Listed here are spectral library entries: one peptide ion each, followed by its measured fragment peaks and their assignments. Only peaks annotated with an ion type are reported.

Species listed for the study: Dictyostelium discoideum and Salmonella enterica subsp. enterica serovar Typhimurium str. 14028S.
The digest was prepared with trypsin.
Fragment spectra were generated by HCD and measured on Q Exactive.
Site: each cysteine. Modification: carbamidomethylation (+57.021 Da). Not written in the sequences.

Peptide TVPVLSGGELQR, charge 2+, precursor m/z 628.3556
m=101.0708 i=9 imm(Q)
m=102.0548 i=9 imm(E)
m=173.1281 i=62 a2
m=175.1183 i=17 y1
m=201.1225 i=28 b2
m=280.1640 i=13 b3-H2O
m=298.1754 i=11 b3
m=310.2097 i=20 int. PVL
m=397.2413 i=5 b4
m=416.2602 i=4 y3
m=528.2928 i=34 y10(2+)
m=659.3460 i=25 y6
m=746.3776 i=77 y7
m=859.4599 i=100 y8
m=958.5212 i=18 y9
m=1055.5845 i=43 y10
Estimated probability: 0.99

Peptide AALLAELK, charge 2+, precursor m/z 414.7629
m=115.0864 i=85 a2
m=129.1018 i=47 y1-H2O
m=130.0858 i=26 y1-NH3
m=143.0810 i=60 b2
m=147.1123 i=44 y1
m=157.1329 i=25 int. AL-CO
m=185.1273 i=26 int. AL
m=199.1795 i=39 int. LL-CO
m=201.0862 i=16 int. AE
m=215.1375 i=5 int. EL-CO
m=227.1745 i=21 int. LL
m=242.1858 i=4 y2-H2O
m=243.1337 i=4 int. EL
m=256.1649 i=29 b3
m=260.1956 i=66 y2
m=298.2113 i=11 int. ALL
m=314.1693 i=45 int. LAE
m=371.2272 i=12 y3-H2O
m=389.2373 i=14 y3
m=460.2746 i=100 y4
m=573.3588 i=97 y5
m=686.4415 i=70 y6
m=757.4752 i=16 y7
Estimated probability: 0.99